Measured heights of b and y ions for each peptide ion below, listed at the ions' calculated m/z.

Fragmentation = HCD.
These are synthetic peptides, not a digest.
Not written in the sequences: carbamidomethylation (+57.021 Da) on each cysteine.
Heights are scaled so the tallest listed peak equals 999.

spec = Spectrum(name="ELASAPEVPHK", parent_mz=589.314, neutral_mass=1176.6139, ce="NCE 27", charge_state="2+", mass_to_charge=[147.113,243.134,284.172,314.171,353.698,381.224,389.216,401.203,432.732,468.251,472.240,480.293,524.793,569.293,609.336,698.336,706.388,777.425,797.404,864.457,935.495,1031.516], intensity=[29,241,22,95,146,386,56,52,35,100,64,70,19,2,21,3,999,190,9,303,339,12], assignment=["y1","b2","y2","b3","y6^2","y3","y7^2","b4","y8^2","y9^2","b5","y4","y10^2","b6","y5","b7","y6","y7","b8","y8","y9","b10"])

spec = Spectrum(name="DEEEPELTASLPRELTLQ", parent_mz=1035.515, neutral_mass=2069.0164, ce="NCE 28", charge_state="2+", mass_to_charge=[147.076,245.077,260.160,361.208,374.119,474.292,503.162,600.215,729.257,759.436,784.438,842.341,848.959,856.489,905.939,943.389,962.481,969.573,1014.426,1056.605,1101.458,1127.642,1214.542,1228.690,1341.774,1470.816,1567.869], intensity=[210,348,175,58,370,23,296,26,78,40,547,199,25,999,50,141,41,237,62,440,47,444,20,540,125,27,87], assignment=["y1","b2","y2","y3","b3","y4","b4","b5","b6","y6","y14^2","b7","y15^2","y7","b16^2","b8","b17^2","y8","b9","y9","b10","y10","b11","y11","y12","y13","y14"])

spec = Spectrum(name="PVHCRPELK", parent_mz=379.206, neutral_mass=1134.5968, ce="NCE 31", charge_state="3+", mass_to_charge=[147.113,197.128,260.197,334.187,401.716,438.711,470.245,519.779,802.424], intensity=[227,126,156,48,82,267,999,274,329], assignment=["y1","b2","y2","b3","y6^2","b7^2","y7^2","y8^2","y6"])

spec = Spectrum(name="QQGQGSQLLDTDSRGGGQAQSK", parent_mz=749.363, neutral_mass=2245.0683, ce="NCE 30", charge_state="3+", mass_to_charge=[147.113,234.145,257.124,314.146,362.203,433.241,442.204,488.252,545.765,586.258,596.289,618.321,653.803,710.345,732.363,766.887,830.916,874.432,902.943,966.972,975.497,995.483,1050.489,1059.512,1090.524,1191.571,1306.598,1419.682], intensity=[97,250,215,322,50,64,33,579,71,27,408,19,565,714,185,619,269,320,999,84,101,649,24,27,33,66,97,47], assignment=["y1","y2","b2","b3","y3","y4","b4","y10^2","y11^2","b6","y12^2","y6","y13^2","y14^2","y8","y15^2","y16^2","y17^2","y18^2","y19^2","y10","y20^2","b21^2","y21^2","y11","y12","y13","y14"])

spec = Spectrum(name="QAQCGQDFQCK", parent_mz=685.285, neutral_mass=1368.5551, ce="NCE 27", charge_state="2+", mass_to_charge=[147.113,200.103,307.143,328.162,435.202,488.192,521.708,545.214,582.270,585.737,621.255,697.297,788.299,825.356,882.377,935.368,1042.408,1063.426,1170.467,1241.504], intensity=[205,347,780,570,271,39,248,88,502,275,74,596,42,204,999,29,976,40,331,91], assignment=["y1","b2","y2","b3","y3","b4","y8^2","b5","y4","y9^2","y10^2","y5","b7","y6","y7","b8","y8","b9","y9","y10"])

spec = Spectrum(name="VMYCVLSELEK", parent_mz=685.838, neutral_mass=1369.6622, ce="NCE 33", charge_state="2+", mass_to_charge=[147.113,231.116,276.155,389.239,394.180,489.252,518.282,570.784,605.314,636.304,653.279,718.398,817.467,977.497,1140.561,1271.601], intensity=[190,715,147,217,96,86,140,114,580,18,13,826,837,833,999,149], assignment=["y1","b2","y2","y3","b3","y8^2","y4","y9^2","y5","y10^2","b5","y6","y7","y8","y9","y10"])

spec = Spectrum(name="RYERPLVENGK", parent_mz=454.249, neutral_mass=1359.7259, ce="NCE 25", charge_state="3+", mass_to_charge=[147.113,204.134,303.161,318.177,378.716,408.230,447.220,449.214,456.767,457.764,522.285,546.288,579.307,602.820,605.315,607.817,659.372,756.425], intensity=[178,106,364,151,73,58,47,45,49,100,466,100,394,36,24,999,27,137], assignment=["y1","y2","b4^2","y3","y7^2","b6^2","y4","b3","y8^2","b7^2","b8^2","y5","b9^2","y10^2","b4","b10^2","y6","y7"])